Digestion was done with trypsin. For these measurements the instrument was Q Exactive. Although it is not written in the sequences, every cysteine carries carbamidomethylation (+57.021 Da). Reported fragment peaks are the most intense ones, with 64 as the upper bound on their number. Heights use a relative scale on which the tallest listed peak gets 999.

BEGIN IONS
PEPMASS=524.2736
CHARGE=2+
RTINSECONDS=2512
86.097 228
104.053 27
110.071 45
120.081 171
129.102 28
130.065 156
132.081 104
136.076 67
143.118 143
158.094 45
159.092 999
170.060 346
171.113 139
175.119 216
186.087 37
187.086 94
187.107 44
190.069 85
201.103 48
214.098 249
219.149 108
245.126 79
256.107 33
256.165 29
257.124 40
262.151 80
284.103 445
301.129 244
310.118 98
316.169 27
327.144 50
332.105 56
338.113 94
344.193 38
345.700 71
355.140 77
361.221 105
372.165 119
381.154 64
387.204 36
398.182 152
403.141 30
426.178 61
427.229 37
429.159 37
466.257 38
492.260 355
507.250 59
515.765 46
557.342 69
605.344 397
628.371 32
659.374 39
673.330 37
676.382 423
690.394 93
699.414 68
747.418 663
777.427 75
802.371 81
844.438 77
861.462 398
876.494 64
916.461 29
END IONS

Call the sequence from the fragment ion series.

The precursor's neutral mass is 1046.533 Da, given m/z 524.2736 and charge 2+.

We read the y series from the C-terminus, starting from water plus a proton (19.018):
y1 175.119: +156.101 = R
y2 262.151: +87.032 = S
y3 361.221: +99.070 = V
y4 492.260: +131.039 = M
y5 605.344: +113.084 = L/I
y6 676.382: +71.038 = A
y7 747.418: +71.036 = A
y8 861.462: +114.044 = N
Beyond the last y ion, up to the whole peptide (MH+): 186.08 = W

The b series is read from the N-terminus and starts from a proton (1.007):
b2 301.129: +300.122 = a mass that would fit H + Y, or N + W
b3 372.165: +71.036 = A

The matched sequence, WNAAIMVSR, has a theoretical mass of 1046.533 Da. These steps cannot tell L from I.

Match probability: 99%
Peaks accounted for:
mz,ion
159.092,immonium W
747.418,y7
284.103,b2-NH3
676.382,y6
861.462,y8
605.344,y5
492.260,y4
301.129,b2
86.097,immonium L/I
175.119,y1
372.165,b3
361.221,y3
262.151,y2
245.126,y2-NH3
844.438,y8-NH3
355.140,b3-NH3
426.178,b4-NH3
515.765,precursor-NH3++
158.094,y1-NH3
187.107,int VS
257.124,int NAA
344.193,y3-NH3
186.087,int NA
387.204,int AAIM
256.165,int AAI
316.169,int AIM
104.053,immonium M